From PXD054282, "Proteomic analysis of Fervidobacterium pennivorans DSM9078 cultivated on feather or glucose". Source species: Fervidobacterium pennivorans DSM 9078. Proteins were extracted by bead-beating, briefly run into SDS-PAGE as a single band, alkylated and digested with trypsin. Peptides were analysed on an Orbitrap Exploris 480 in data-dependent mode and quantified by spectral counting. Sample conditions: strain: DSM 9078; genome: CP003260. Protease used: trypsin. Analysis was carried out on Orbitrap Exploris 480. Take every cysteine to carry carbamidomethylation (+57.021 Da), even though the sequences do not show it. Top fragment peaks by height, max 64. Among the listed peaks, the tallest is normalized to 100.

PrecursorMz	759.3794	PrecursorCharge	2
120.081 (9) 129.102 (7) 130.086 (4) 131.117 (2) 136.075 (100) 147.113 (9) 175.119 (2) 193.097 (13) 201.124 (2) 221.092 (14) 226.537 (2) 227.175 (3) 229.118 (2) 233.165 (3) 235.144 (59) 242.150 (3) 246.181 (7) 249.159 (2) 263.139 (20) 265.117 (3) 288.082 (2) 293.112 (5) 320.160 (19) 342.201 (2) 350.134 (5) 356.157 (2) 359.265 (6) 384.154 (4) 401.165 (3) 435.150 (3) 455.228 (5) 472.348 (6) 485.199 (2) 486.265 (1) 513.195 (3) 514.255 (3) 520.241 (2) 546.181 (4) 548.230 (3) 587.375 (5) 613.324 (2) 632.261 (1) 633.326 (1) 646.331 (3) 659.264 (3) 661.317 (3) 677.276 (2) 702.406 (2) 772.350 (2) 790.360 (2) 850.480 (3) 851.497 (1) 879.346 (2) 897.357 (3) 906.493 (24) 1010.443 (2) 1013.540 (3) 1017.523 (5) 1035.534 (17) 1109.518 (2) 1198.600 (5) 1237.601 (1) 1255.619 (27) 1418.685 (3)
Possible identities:
1. VYGYEFGDDLLVK [secure]
PTMs: none | Formula: C72H104N14O22 | Backbone bonds with an ion: 11 of 12 | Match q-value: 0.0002 | Source protein: Diguanylate cyclase (GGDEF) domain-containing protein (Ferpe_1667, H9UDY2) | Protein positions: 252-264 | Taxon: Fervidobacterium pennivorans | Order taken from the database: F6-G7
Ion assignments:
- immonium F, 120.081
- y1-H2O, 129.102
- y1-NH3, 130.086
- immonium Y, 136.075
- y1, 147.113
- internal-YG-CO, 193.097
- internal-DL-CO, 201.124
- internal-YG, 221.092
- internal-LL, 227.175
- internal-DL, 229.118
- a2, 235.144
- y2, 246.181
- b2, 263.139
- internal-YE-CO, 265.117
- internal-GDD, 288.082
- internal-YE, 293.112
- b3, 320.160
- internal-DLL, 342.201
- internal-GYE, 350.134
- y3, 359.265
- internal-YGY, 384.154
- internal-GDDL, 401.165
- internal-FGDD, 435.150
- y4, 472.348
- internal-YGYE, 513.195
- y5, 587.375
- y6, 702.406
- y8, 906.493
- y9-H2O, 1017.523
- y9, 1035.534
- y10, 1198.600
- y11-H2O, 1237.601
- y11, 1255.619
- y12, 1418.685